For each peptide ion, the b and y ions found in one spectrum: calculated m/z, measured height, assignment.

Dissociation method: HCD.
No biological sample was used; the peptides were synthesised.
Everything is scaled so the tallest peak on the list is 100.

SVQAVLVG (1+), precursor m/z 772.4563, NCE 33
175.108=2% y2,187.108=10% b2,315.166=53% b3,386.203=100% b4,485.272=38% b5,598.356=12% b6,
697.424=2% b7

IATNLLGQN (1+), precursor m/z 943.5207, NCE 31
133.061=2% y1,185.128=2% b2,261.119=17% y2,286.176=17% b3,318.141=21% y3,400.219=60% b4,
431.225=31% y4,513.303=100% b5,544.309=14% y5,626.387=27% b6,658.352=7% y6,683.409=9% b7,
811.467=6% b8

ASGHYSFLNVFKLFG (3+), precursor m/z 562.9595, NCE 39
159.076=7% b2,223.108=50% y2,336.192=9% y3,353.157=87% b4,464.287=47% y4,489.227=8% b9++,
516.220=63% b5,603.252=61% b6,611.355=52% y5,710.424=5% y6,750.321=100% b7,824.466=6% y7,
863.405=36% b8,977.448=31% b9,1076.516=9% b10

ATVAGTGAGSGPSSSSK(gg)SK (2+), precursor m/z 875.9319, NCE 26
147.113=3% y1,173.092=3% b2,234.145=11% y2,272.160=13% b3,343.198=20% b4,400.219=8% b5,
476.283=6% y3,501.267=10% b6,558.288=7% b7,563.315=11% y4,597.291=3% y12++,625.802=6% y13++,
629.325=14% b8,650.347=14% y5,676.326=16% y14++,686.347=7% b9,704.837=44% y15++,737.379=15% y6,
740.355=76% y16++,773.379=15% b10,789.890=34% y17++,802.879=4% b18++,824.411=3% y7,830.400=9% b11,
840.413=4% y18++,921.464=44% y8,978.485=61% y9,1065.517=37% y10,1122.539=100% y11,1193.576=29% y12,
1250.597=67% y13,1351.645=19% y14,1408.666=44% y15,1479.703=13% y16,1517.719=5% b17

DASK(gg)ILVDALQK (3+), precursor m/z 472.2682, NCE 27
147.113=8% y1,187.071=25% b2,274.103=4% b3,275.171=11% y2,315.166=3% b5++,337.198=8% y6++,
371.708=4% b6++,388.255=11% y3,393.740=4% y7++,459.293=27% y4,516.241=8% b4,571.351=5% y9++,
574.320=100% y5,614.867=21% y10++,629.325=42% b5,650.385=3% y11++,673.388=96% y6,742.409=43% b6,
786.472=34% y7,841.478=3% b7,899.556=15% y8,956.505=2% b8,1027.542=2% b9

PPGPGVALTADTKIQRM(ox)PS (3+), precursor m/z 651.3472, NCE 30
106.050=19% y1,195.113=6% b2,203.103=62% y2,252.134=6% b3,438.242=19% y7++,488.766=100% y8++,
505.277=19% b6,506.239=12% y4,576.314=19% b7,632.322=12% y11++,634.298=56% y5,659.872=19% b14++,
689.398=31% b8,724.382=19% y13++,747.382=69% y6,790.446=19% b9,801.952=12% b16++,802.427=12% y15++,
850.954=19% y16++,861.483=12% b10,875.477=31% y7,879.464=38% y17++,927.991=25% y18++,976.510=69% b11,
1077.557=19% b12

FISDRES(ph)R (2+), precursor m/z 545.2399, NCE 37
175.119=100% y1,261.160=50% b2,348.192=8% b3,463.219=8% b4,742.288=3% y5,748.362=3% b6,
829.320=16% y6

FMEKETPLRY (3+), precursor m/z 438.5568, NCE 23
182.081=7% y1,274.663=39% y4++,279.116=12% b2,325.187=3% y5++,333.152=3% b5++,338.182=4% y2,
383.676=19% b6++,408.159=2% b3,432.202=1% b7++,451.266=13% y3,453.756=12% y7++,518.277=64% y8++,
536.254=2% b4,548.319=80% y4,566.795=2% b9++,583.797=100% y9++,649.367=10% y5,665.296=6% b5,
766.344=11% b6,778.409=11% y6,906.504=2% y7

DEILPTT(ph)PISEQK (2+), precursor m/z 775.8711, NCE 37
147.113=10% y1,245.077=100% b2,275.171=5% y2,358.161=27% b3,491.246=18% y4,540.752=7% y9++,
604.330=4% y5,701.383=38% y6,1080.497=10% y9